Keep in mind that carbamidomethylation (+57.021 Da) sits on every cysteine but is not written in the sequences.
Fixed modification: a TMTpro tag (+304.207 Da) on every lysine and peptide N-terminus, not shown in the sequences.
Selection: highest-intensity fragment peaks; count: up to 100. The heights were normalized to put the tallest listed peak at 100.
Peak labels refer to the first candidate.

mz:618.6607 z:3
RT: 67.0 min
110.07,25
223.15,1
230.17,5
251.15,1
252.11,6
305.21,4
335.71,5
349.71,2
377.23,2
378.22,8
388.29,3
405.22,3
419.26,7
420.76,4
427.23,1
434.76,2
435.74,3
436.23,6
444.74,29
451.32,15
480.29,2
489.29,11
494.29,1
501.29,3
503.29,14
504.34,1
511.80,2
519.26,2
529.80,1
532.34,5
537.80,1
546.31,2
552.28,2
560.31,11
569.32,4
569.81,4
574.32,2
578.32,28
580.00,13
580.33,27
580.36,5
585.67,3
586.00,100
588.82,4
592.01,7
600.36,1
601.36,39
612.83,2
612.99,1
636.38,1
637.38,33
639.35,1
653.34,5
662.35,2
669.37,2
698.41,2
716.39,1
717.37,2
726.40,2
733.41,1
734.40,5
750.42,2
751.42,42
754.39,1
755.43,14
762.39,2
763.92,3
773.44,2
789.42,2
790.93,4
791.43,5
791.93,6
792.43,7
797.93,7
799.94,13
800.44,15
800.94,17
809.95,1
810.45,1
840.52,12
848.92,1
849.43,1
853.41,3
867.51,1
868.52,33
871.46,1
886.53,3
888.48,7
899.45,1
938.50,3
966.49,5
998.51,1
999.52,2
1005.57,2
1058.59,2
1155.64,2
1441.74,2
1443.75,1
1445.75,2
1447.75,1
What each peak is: 451.32 is y1, 580.36 is y2, 637.38 is y3, 751.42 is y4, 888.48 is y5, 444.74 is y5++, 501.29 is y6++, 1058.59 is y7, 529.80 is y7++, 1155.64 is y8, 578.32 is y8++, 419.26 is b1, 532.34 is b2, 853.41 is b5, 966.49 is b6, 552.28 is b7++, 733.41 is y4-H2O, 734.40 is y4-NH3, 871.46 is y5-NH3, 435.74 is y5-H2O++, 436.23 is y5-NH3++, 569.32 is y8-H2O++, 569.81 is y8-NH3++, 612.83 is y9-H3PO4++, 669.37 is y10-H3PO4++, 601.36 is b3-H3PO4, 698.41 is b4-H3PO4, 755.43 is b5-H3PO4, 868.52 is b6-H3PO4, 1005.57 is b7-H3PO4, 503.29 is b7-H3PO4++, 560.31 is b8-H3PO4++, 588.82 is b9-H3PO4++, 653.34 is b10-H3PO4++, 504.34 is a2, 938.50 is a6, 586.00 is precursor-H3PO4+++, 612.99 is precursor-NH3+++, 223.15 is internal LH-CO, 251.15 is internal LH, 252.11 is internal HN, 405.22 is internal PGLH, 519.26 is internal PGLHN, 110.07 is immonium H, 305.21 is whole tag
Best candidate: NIS[+79.9663]PGLHNGEK
Confidence: high
Also possible: none in contention
Modifications: phosphorylation on S3; Calculated monoisotopic mass: 1852.9694 Da; Error: -4.9 ppm; Intensity explained: 68%; Cleavages seen: 10 of 10; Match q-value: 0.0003; Order not fixed by the main ion series: none

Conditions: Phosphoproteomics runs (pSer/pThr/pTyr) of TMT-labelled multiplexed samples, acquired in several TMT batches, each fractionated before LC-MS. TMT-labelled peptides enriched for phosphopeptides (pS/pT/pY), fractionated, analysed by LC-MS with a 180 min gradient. Cleavage enzyme: trypsin. Tandem mass spectra were obtained by HCD.